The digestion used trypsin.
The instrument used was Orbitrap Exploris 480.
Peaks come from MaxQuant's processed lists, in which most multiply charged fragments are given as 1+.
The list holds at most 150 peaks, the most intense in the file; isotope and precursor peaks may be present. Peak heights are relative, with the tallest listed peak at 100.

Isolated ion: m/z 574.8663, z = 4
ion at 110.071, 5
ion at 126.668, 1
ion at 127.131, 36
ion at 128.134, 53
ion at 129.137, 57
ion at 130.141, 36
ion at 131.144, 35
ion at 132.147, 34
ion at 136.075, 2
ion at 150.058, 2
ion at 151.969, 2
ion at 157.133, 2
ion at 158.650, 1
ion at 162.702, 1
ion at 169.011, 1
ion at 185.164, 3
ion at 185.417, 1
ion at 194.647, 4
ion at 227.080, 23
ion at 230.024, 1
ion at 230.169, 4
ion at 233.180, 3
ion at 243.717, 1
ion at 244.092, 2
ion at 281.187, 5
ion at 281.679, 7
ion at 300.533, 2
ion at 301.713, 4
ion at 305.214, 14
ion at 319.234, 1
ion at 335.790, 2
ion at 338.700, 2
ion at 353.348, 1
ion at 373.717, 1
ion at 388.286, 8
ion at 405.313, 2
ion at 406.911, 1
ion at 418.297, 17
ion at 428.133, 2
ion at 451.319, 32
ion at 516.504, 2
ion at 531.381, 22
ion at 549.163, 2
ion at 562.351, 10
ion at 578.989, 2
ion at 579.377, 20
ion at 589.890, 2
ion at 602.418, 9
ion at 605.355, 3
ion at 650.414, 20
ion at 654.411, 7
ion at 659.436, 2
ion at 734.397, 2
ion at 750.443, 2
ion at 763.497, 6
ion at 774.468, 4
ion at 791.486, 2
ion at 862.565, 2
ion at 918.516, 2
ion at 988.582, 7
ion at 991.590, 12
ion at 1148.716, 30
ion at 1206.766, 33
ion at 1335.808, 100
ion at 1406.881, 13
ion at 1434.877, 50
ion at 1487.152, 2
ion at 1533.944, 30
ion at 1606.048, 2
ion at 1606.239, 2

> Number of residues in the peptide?
Residues: 13.

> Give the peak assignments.
451.319: y1, 579.377: y2, 650.414: y3, 763.497: y4, 862.565: y5, 418.297: b1, 531.381: b2, 602.418: b3, 659.436: b4, 774.468: b5, 1206.766: b6, 1335.808: b7, 1434.877: b8, 1533.944: b9, 562.351: y2-NH3, 281.679: y2-NH3(2+), 1406.881: a8, 1148.716: parent(2+), 244.092: int(AGD), 605.355: int(GDK(tmtpro)), 734.397: int(GDK(tmtpro)E), 305.214: whole tag, 127.131: tag reporter, 128.134: tag reporter, 129.137: tag reporter, 130.141: tag reporter, 131.144: tag reporter, 132.147: tag reporter

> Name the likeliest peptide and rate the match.
* (tmtpro)-IIAGDK(tmtpro)EVVIAQK(tmtpro) (99%)

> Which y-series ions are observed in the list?
y1, y2, y3, y4 and y5.